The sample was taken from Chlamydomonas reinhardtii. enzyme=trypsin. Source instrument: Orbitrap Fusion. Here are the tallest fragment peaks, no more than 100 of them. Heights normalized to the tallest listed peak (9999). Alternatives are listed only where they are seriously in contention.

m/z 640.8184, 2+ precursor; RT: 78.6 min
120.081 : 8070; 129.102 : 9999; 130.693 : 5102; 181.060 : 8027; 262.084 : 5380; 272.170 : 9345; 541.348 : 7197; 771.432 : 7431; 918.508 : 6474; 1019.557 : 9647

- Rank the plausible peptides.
  NM[Oxidation]TFTEGLVPR
Confidence: secure, 99%

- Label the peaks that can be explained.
  1019.56 (y9) | 272.17 (y2) | 120.08 (Imm-F) | 771.43 (y7) | 541.35 (y5) | 918.51 (y8) | 262.08 (b2)

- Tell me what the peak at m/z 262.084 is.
  At m/z 262.084: b2, corresponding to the first 2 residues (NM), charge 1+.